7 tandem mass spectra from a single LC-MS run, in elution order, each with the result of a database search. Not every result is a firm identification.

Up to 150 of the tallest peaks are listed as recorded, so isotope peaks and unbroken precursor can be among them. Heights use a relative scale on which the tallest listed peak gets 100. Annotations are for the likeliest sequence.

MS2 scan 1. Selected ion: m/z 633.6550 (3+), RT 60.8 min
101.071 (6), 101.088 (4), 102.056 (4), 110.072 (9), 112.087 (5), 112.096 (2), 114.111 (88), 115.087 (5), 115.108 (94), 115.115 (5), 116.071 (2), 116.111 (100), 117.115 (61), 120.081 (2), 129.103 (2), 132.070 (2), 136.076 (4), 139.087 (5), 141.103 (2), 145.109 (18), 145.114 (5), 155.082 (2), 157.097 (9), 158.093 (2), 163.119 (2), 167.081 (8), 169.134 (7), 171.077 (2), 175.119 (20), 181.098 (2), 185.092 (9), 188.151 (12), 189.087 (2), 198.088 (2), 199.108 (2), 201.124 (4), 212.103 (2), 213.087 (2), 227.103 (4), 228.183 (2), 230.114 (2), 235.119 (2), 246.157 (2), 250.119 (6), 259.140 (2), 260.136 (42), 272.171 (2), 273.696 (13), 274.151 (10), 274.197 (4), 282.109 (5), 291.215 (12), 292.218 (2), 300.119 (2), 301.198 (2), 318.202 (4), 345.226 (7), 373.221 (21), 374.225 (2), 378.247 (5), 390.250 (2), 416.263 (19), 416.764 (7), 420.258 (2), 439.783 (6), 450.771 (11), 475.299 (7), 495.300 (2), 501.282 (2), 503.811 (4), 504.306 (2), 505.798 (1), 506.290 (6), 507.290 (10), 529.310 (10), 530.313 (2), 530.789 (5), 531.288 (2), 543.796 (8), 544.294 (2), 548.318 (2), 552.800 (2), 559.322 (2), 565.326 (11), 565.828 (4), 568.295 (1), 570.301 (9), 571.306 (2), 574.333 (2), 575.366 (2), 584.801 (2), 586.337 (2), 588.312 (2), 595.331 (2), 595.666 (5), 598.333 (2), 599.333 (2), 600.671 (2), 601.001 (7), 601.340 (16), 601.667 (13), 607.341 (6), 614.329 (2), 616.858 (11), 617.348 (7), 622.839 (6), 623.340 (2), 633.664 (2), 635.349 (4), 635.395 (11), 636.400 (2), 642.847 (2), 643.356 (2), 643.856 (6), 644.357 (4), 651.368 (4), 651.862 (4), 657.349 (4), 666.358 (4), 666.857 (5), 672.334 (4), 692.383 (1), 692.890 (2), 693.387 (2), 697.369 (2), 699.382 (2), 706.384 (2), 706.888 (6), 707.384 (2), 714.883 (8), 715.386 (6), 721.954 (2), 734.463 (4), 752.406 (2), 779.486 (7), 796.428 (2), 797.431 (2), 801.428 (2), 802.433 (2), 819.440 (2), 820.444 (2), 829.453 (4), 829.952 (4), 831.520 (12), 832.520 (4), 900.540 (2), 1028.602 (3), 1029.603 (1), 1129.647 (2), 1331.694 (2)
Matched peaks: 175.12 is y1 +R | 635.40 is y4 +STK[iTRAQ4plex] | 318.20 is y4++ | 734.46 is y5 +V | 831.52 is y6 +P | 416.26 is y6++ | 260.14 is b1 +[iTRAQ4plex]-D | 373.22 is b2 +I | 672.33 is b5 +PSD | 158.09 is y1-NH3 | 900.54 is y7-H3PO4 | 450.77 is y7-H3PO4++ | 1028.60 is y8-H3PO4 | 1129.65 is y9-H3PO4 | 565.33 is y9-H3PO4++ | 622.84 is y10-H3PO4++ | 1331.69 is y11-H3PO4 | 666.36 is y11-H3PO4++ | 714.88 is y12-H3PO4++ | 345.23 is a2 | 601.00 is parent-H3PO4+++ | 282.11 is internal PSD-H2O | 300.12 is internal PSD | 101.07 is immonium Q | 112.09 is immonium R-NH3 | 145.11 is cleaved tag | 114.11 is reporter ion | 115.11 is reporter ion | 115.12 is reporter ion | 116.11 is reporter ion | 117.12 is reporter ion | 374.23 is b2 13C | 416.76 is y6++ 13C | 565.83 is y9-H3PO4++ 13C | 623.34 is y10-H3PO4++ 13C | 636.40 is y4 13C | 666.86 is y11-H3PO4++ 13C | 715.39 is y12-H3PO4++ 13C | 832.52 is y6 13C | 1029.60 is y8-H3PO4 13C
Best candidate: [iTRAQ4plex]-DIPSDTQS[Phospho]PVSTK[iTRAQ4plex]R (confidence 0.98)
Intensity explained: 59%
Order not fixed by the main ion series: P3-D5, T6-S8, S11-K13

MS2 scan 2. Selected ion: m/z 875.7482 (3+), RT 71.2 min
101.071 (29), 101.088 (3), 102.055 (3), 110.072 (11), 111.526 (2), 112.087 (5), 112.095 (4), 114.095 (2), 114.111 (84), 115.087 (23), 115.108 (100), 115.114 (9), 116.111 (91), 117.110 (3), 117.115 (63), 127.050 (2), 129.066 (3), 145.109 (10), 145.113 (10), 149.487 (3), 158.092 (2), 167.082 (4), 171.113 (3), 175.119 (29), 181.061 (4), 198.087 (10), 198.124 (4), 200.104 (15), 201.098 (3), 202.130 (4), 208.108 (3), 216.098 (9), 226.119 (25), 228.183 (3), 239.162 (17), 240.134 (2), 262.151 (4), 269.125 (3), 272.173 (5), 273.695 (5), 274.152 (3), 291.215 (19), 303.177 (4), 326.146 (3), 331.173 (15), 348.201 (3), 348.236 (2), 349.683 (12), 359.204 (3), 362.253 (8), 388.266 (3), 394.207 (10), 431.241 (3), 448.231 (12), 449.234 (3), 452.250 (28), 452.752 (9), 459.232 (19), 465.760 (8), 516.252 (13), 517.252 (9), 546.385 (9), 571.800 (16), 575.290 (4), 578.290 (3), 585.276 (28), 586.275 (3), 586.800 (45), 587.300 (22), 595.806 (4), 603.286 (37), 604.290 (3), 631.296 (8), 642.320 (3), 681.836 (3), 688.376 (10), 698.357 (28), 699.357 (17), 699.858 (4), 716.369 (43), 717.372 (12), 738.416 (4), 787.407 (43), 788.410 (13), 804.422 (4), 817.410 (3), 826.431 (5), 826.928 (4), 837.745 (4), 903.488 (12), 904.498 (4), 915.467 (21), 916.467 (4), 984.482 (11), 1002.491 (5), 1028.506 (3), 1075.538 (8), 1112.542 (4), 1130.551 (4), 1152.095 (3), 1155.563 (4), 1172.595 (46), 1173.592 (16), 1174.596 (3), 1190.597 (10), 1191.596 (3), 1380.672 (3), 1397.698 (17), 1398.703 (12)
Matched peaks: 175.12 is y1 +R | 262.15 is y2 +S | 448.23 is y3 +W | 202.13 is b1 +[iTRAQ4plex]-G | 331.17 is b2 +E | 459.23 is b3 +Q | 516.25 is b4 +G | 603.29 is b5 +S | 716.37 is b6 +L | 787.41 is b7 +A | 915.47 is b8 +Q | 1002.49 is b9 +S | 1130.55 is b10 +Q | 158.09 is y1-NH3 | 631.30 is y5-H3PO4 | 903.49 is y6-H3PO4 | 452.25 is y6-H3PO4++ | 1075.54 is y8-H3PO4 | 1172.60 is y9-H3PO4 | 586.80 is y9-H3PO4++ | 1397.70 is y11-H3PO4 | 585.28 is b5-H2O | 698.36 is b6-H2O | 984.48 is b9-H2O | 1112.54 is b10-H2O | 303.18 is a2 | 431.24 is a3 | 575.29 is a5 | 688.38 is a6 | 198.09 is internal QS-H2O | 198.12 is internal QP-CO | 200.10 is internal AQ | 216.10 is internal QS | 226.12 is internal QP | 101.07 is immonium Q | 102.06 is immonium E | 112.09 is immonium R-NH3 | 145.11 is cleaved tag | 114.11 is reporter ion | 115.11 is reporter ion | 115.11 is reporter ion | 116.11 is reporter ion | 117.11 is reporter ion | 117.12 is reporter ion | 449.23 is y3 13C | 452.75 is y6-H3PO4++ 13C | 517.25 is b4 13C | 586.28 is b5-H2O 13C | 587.30 is y9-H3PO4++ 13C | 604.29 is b5 13C | 699.36 is b6-H2O 13C | 717.37 is b6 13C | 788.41 is b7 13C | 904.50 is y6-H3PO4 13C | 916.47 is b8 13C | 1173.59 is y9-H3PO4 13C | 1174.60 is y9-H3PO4 13C2 | 1398.70 is y11-H3PO4 13C
Best candidate: [iTRAQ4plex]-GEQGSLAQSQPQPGDK[iTRAQ4plex]NS[Phospho]WSR (confidence 0.98)
Intensity explained: 80%
Order not fixed by the main ion series: P11-S18

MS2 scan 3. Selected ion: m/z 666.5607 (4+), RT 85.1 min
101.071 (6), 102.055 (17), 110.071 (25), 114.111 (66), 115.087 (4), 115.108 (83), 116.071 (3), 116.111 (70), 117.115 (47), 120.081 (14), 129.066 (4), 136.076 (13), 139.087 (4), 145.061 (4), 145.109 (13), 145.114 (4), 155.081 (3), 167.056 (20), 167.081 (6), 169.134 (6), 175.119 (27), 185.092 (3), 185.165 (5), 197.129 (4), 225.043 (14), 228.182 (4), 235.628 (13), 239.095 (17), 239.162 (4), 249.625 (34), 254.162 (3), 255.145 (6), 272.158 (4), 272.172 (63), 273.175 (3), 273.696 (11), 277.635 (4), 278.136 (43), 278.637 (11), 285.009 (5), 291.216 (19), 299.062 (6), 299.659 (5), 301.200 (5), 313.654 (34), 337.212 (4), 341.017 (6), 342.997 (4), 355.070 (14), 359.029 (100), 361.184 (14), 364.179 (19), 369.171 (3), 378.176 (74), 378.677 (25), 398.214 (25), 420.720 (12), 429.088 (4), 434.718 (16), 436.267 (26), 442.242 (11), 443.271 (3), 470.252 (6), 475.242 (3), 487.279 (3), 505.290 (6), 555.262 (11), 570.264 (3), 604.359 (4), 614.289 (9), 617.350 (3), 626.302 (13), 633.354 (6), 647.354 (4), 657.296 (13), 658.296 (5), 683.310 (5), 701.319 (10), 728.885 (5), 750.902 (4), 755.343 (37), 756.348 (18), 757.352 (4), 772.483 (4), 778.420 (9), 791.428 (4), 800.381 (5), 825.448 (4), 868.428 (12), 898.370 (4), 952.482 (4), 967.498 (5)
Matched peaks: 175.12 is y1 +R | 272.17 is y2 +P | 898.37 is y8 | 361.18 is b2 +[iTRAQ4plex]-TD | 249.63 is b3++ +H | 555.26 is b4 +G | 278.14 is b4++ | 626.30 is b5 +A | 313.65 is b5++ | 755.34 is b6 +E | 378.18 is b6++ | 868.43 is b7 +I | 434.72 is b7++ | 967.50 is b8 +V | 254.16 is y2-H2O | 255.15 is y2-NH3 | 442.24 is y4-H3PO4 | 614.29 is y6-H3PO4 | 701.32 is y7-H3PO4 | 369.17 is b6-H2O++ | 475.24 is b8-H2O++ | 470.25 is a3 | 101.07 is internal GA-CO | 129.07 is internal GA | 145.06 is internal SG | 169.13 is internal PV-CO | 197.13 is internal PV | 436.27 is internal YK[iTRAQ4plex] | 102.06 is immonium E | 110.07 is immonium H | 136.08 is immonium Y | 145.11 is cleaved tag | 114.11 is reporter ion | 115.11 is reporter ion | 116.11 is reporter ion | 117.12 is reporter ion | 273.18 is y2 13C | 278.64 is b4++ 13C | 378.68 is b6++ 13C | 756.35 is b6 13C | 757.35 is b6 13C2
Best candidate: [iTRAQ4plex]-TDHGAEIVYK[iTRAQ4plex]S[Phospho]PVVSGDTS[Phospho]PR (confidence 0.75); [iTRAQ4plex]-TDHGAEIVY[Phospho]K[iTRAQ4plex]SPVVSGDTS[Phospho]PR (confidence 0.10); [iTRAQ4plex]-TDHGAEIVYK[iTRAQ4plex]S[Phospho]PVVSGDT[Phospho]SPR (confidence 0.05)
Localization is not certain.

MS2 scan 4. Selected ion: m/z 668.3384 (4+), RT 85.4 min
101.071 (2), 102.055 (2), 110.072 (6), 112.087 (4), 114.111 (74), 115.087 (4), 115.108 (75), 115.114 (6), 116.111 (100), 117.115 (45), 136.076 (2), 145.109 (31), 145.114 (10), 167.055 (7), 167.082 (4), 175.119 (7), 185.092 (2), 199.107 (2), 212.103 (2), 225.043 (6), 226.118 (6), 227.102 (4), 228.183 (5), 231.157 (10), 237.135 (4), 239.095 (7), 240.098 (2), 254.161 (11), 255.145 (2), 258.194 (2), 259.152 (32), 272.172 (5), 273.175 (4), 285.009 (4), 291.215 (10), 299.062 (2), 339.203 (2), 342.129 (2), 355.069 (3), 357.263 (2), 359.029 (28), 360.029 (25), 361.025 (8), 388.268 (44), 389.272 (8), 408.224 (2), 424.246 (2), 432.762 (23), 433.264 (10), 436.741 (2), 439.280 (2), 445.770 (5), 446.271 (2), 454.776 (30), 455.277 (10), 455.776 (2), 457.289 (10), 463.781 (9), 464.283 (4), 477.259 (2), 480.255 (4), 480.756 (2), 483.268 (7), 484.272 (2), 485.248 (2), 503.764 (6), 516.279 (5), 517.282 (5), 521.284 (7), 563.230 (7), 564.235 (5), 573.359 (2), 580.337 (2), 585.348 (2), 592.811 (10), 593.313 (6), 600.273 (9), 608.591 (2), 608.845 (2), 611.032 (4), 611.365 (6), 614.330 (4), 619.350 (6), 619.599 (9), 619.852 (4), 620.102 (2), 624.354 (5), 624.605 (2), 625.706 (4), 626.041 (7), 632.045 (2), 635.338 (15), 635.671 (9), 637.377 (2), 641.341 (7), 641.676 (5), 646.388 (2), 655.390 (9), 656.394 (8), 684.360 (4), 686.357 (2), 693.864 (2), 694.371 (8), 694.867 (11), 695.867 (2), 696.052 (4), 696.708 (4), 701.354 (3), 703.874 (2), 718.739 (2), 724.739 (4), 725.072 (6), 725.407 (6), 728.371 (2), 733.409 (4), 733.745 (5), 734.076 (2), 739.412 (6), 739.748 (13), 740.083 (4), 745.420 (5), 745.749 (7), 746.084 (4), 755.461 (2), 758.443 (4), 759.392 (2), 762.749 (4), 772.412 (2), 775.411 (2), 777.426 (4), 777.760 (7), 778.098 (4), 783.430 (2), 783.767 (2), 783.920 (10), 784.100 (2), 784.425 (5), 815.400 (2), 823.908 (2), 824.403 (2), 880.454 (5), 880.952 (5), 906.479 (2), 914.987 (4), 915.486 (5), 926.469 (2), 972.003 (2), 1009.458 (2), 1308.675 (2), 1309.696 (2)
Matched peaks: 291.22 is y1 +K[iTRAQ4plex] | 388.27 is y2 +P | 503.76 is y7++ | 259.15 is b1 +[iTRAQ4plex]-N | 485.25 is b3 +PE | 600.27 is b4 +D | 436.74 is b5++ +K[iTRAQ4plex] | 480.26 is b6++ +S | 592.81 is b8++ +PQ | 457.29 is y3-H3PO4 | 655.39 is y5-H3PO4 | 454.78 is y7-H3PO4++ | 684.36 is b10-NH3++ | 783.92 is b12-H3PO4++ | 823.91 is b12-H2O++ | 231.16 is a1 | 339.20 is internal PQL | 342.13 is internal PED | 585.35 is internal K[iTRAQ4plex]SPQ | 614.33 is internal PEDK[iTRAQ4plex] | 701.35 is internal PEDK[iTRAQ4plex]S | 101.07 is immonium Q | 102.06 is immonium E | 112.09 is immonium R-NH3 | 145.11 is cleaved tag | 114.11 is reporter ion | 115.11 is reporter ion | 115.11 is reporter ion | 116.11 is reporter ion | 117.12 is reporter ion | 389.27 is y2 13C | 455.28 is y7-H3PO4++ 13C | 455.78 is y7-H3PO4++ 13C2 | 480.76 is b6++ 13C | 593.31 is b8++ 13C | 784.43 is b12-H3PO4++ 13C | 824.40 is b12-H2O++ 13C
Best candidate: [iTRAQ4plex]-NPEDK[iTRAQ4plex]SPQLSLS[Phospho]PRPTS[Phospho]PK[iTRAQ4plex] (confidence 0.95)
Intensity explained: 51%
Order not fixed by the main ion series: P2-E3, P7-Q8, L9-S12, P13-S17

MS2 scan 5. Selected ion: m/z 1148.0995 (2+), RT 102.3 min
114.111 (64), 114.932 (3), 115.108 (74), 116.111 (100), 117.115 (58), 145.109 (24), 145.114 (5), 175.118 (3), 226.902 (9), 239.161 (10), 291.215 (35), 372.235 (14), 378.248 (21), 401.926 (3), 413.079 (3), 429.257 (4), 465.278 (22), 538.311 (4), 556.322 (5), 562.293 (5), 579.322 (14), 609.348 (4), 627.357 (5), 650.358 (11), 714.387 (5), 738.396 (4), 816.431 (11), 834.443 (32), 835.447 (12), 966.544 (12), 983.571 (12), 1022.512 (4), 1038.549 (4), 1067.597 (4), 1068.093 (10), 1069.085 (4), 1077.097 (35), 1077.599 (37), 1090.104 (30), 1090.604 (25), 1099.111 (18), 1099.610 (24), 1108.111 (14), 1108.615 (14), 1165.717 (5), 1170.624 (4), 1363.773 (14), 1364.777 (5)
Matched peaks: 291.22 is y1 +K[iTRAQ4plex] | 378.25 is y2 +S | 465.28 is y3 +S | 579.32 is y4 +N | 650.36 is y5 +A | 834.44 is y7 +PS | 372.24 is b3 +[iTRAQ4plex]-LGG | 556.32 is b5 +PS | 627.36 is b6 +A | 714.39 is b7 +S | 983.57 is b9 +LR | 562.29 is y4-NH3 | 816.43 is y7-H2O | 538.31 is b5-H2O | 609.35 is b6-H2O | 966.54 is b9-NH3 | 1363.77 is b13-H3PO4 | 1099.11 is parent-H3PO4++ | 145.11 is cleaved tag | 114.11 is reporter ion | 115.11 is reporter ion | 116.11 is reporter ion | 117.12 is reporter ion | 835.45 is y7 13C | 1099.61 is parent-H3PO4++ 13C | 1364.78 is b13-H3PO4 13C
Best candidate: [iTRAQ4plex]-LGGPSASLRPLTS[Phospho]PSANSSK[iTRAQ4plex] (confidence 0.95)
Intensity explained: 72%
Order not fixed by the main ion series: L1-G3, P4-S5, L8-R9, P10-S13, P14-S15

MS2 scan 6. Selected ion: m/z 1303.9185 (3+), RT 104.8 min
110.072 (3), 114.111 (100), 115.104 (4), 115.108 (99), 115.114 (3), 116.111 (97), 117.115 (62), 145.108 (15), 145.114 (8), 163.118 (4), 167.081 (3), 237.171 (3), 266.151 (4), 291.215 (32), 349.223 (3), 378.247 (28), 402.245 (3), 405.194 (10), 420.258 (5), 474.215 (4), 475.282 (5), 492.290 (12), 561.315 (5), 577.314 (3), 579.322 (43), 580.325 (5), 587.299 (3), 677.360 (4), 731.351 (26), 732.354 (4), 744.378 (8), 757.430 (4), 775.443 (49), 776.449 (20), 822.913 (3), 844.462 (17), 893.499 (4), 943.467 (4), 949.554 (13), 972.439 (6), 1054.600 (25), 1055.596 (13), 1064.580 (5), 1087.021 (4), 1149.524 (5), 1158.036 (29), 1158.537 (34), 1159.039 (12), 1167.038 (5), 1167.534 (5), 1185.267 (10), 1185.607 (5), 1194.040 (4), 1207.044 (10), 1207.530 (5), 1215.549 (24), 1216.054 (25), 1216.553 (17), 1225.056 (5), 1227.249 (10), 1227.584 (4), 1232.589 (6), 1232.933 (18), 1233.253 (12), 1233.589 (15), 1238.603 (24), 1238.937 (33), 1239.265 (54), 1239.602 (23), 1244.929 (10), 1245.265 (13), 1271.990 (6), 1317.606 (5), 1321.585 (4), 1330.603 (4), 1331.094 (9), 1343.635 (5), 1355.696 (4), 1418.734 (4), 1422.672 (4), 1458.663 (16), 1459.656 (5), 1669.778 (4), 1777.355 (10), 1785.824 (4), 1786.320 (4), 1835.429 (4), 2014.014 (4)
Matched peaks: 291.22 is y1 +K[iTRAQ4plex] | 378.25 is y2 +S | 492.29 is y3 +N | 579.32 is y4 +S | 775.44 is y6 +PV | 405.19 is b2 +[iTRAQ4plex]-ME | 1149.52 is b18++ | 561.32 is y4-H2O | 757.43 is y6-H2O | 844.46 is y7-H3PO4 | 1054.60 is y9-H3PO4 | 474.22 is b3-H2O | 587.30 is b4-H2O | 731.35 is b6-H3PO4 | 1343.64 is b11-H3PO4 | 1458.66 is b12-H3PO4 | 1158.04 is b19-H3PO4++ | 1215.55 is b20-H3PO4++ | 1330.60 is b22-H3PO4++ | 145.11 is cleaved tag | 114.11 is reporter ion | 115.10 is reporter ion | 115.11 is reporter ion | 115.11 is reporter ion | 116.11 is reporter ion | 117.12 is reporter ion | 580.33 is y4 13C | 732.35 is b6-H3PO4 13C | 776.45 is y6 13C | 1055.60 is y9-H3PO4 13C | 1158.54 is b19-H3PO4++ 13C | 1159.04 is b19-H3PO4++ 13C2 | 1216.05 is b20-H3PO4++ 13C | 1216.55 is b20-H3PO4++ 13C2 | 1331.09 is b22-H3PO4++ 13C | 1459.66 is b12-H3PO4 13C
Best candidate: [iTRAQ4plex]-MESLGS[Phospho]PRTEEDRENTQIDDTEPLS[Phospho]PVSNSK[iTRAQ4plex] (confidence 0.55); [iTRAQ4plex]-MES[Phospho]LGSPRTEEDRENTQIDDTEPLS[Phospho]PVSNSK[iTRAQ4plex] (confidence 0.35); anything else (confidence 0.10)
Localization is not certain.

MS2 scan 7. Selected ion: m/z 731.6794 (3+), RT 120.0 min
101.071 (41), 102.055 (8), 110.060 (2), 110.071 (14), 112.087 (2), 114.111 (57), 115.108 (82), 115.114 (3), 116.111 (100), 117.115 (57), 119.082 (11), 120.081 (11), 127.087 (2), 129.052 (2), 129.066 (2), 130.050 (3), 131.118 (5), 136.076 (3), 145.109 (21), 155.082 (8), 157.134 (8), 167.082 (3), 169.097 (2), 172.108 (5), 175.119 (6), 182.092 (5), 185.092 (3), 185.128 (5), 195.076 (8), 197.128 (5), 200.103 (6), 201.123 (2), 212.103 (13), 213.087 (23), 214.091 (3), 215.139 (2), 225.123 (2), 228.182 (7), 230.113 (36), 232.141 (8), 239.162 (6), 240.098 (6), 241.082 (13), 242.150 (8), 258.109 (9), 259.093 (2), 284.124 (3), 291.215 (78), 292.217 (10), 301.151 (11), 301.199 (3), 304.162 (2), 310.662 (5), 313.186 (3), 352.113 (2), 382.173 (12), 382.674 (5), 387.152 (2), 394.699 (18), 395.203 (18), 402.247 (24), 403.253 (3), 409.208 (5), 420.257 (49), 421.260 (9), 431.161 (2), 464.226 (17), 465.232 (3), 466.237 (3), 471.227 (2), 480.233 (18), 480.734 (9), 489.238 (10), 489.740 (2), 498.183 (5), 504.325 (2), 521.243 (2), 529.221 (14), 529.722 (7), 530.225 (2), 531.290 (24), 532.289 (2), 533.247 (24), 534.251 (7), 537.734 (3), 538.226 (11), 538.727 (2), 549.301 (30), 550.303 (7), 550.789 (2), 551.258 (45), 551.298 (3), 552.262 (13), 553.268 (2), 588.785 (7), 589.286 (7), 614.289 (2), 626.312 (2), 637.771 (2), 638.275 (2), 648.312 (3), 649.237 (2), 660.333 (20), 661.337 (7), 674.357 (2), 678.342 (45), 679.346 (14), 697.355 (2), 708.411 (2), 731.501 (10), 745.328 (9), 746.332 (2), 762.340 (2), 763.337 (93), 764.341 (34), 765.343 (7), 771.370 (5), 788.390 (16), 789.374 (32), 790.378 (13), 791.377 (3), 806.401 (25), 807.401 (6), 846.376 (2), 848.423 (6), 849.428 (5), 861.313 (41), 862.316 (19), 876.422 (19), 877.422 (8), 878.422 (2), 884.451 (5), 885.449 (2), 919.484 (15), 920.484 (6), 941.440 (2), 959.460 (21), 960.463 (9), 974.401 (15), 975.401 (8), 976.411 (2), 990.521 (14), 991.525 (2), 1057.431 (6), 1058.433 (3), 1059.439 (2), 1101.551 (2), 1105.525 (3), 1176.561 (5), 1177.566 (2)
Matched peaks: 291.22 is y1 +K[iTRAQ4plex] | 420.26 is y2 +E | 549.30 is y3 +E | 678.34 is y4 +E | 806.40 is y5 +Q | 919.48 is y6 +L | 990.52 is y7 +A | 232.14 is b1 +[iTRAQ4plex]-S | 649.24 is b4 +YS[Phospho]S | 861.31 is b6 +PD | 974.40 is b7 +I | 402.25 is y2-H2O | 531.29 is y3-H2O | 660.33 is y4-H2O | 788.39 is y5-H2O | 789.37 is y5-NH3 | 394.70 is y5-H2O++ | 1101.55 is y8-NH3 | 550.79 is y8-H2O++ | 464.23 is b3-H3PO4 | 551.26 is b4-H3PO4 | 648.31 is b5-H3PO4 | 763.34 is b6-H3PO4 | 876.42 is b7-H3PO4 | 1057.43 is b8-H2O | 1105.53 is b9-H3PO4 | 1176.56 is b10-H3PO4 | 157.13 is internal AL-CO | 167.08 is internal SP-H2O | 172.11 is internal QA-CO | 185.09 is internal SP | 185.13 is internal AL | 197.13 is internal IT-H2O | 200.10 is internal QA | 212.10 is internal TQ-H2O | 213.09 is internal PD | 215.14 is internal IT | 230.11 is internal TQ | 240.10 is internal QE-H2O | 241.08 is internal EE-H2O | 242.15 is internal LQ | 258.11 is internal QE | 259.09 is internal EE | 301.15 is internal TQA | 313.19 is internal QAL | 387.15 is internal QEE | 626.31 is internal PDITQA | 101.07 is immonium Q | 102.06 is immonium E | 136.08 is immonium Y | 145.11 is cleaved tag | 114.11 is reporter ion | 115.11 is reporter ion | 115.11 is reporter ion | 116.11 is reporter ion | 117.12 is reporter ion | 214.09 is internal PD 13C | 292.22 is y1 13C | 395.20 is y5-H2O++ 13C | 403.25 is y2-H2O 13C | 421.26 is y2 13C | 465.23 is b3-H3PO4 13C | 532.29 is y3-H2O 13C | 550.30 is y3 13C | 552.26 is b4-H3PO4 13C | 553.27 is b4-H3PO4 13C2 | 661.34 is y4-H2O 13C | 679.35 is y4 13C | 764.34 is b6-H3PO4 13C | 765.34 is b6-H3PO4 13C2 | 790.38 is y5-NH3 13C | 791.38 is y5-NH3 13C2 | 807.40 is y5 13C | 862.32 is b6 13C | 877.42 is b7-H3PO4 13C | 878.42 is b7-H3PO4 13C2 | 920.48 is y6 13C | 975.40 is b7 13C | 976.41 is b7 13C2 | 991.53 is y7 13C | 1058.43 is b8-H2O 13C | 1059.44 is b8-H2O 13C2 | 1177.57 is b10-H3PO4 13C
Best candidate: [iTRAQ4plex]-SYS[Phospho]SPDITQALQEEEK[iTRAQ4plex] (confidence 0.60); [iTRAQ4plex]-SYSS[Phospho]PDITQALQEEEK[iTRAQ4plex] (confidence 0.35)
Localization is not certain.

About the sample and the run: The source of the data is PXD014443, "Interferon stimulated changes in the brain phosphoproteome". Species of origin: Mus musculus. The study asks how type I interferon (IFN-α) changes protein phosphorylation in the brain. Primary mouse microglia and astrocytes were treated with IFN-α for 0, 5, 15 and 30 min, and cerebella of transgenic GIFN39 mice with brain-targeted IFN-α production were compared with wild-type mice. Conditions were multiplexed with isobaric labels, and peptides were split into phospho-enriched and non-phosphorylated populations with HILIC fractionation. Urea/thiourea lysis, reduction/alkylation, trypsin digestion, 4-plex iTRAQ labelling, phosphopeptide enrichment into single, multi and non-phosphorylated pools, offline HILIC fractionation (10 fractions), DDA on Q Exactive Plus. Sample details: material: primary astrocytes; extract: singly phosphorylated peptides; fraction: 2. Peptides were produced with trypsin as the protease.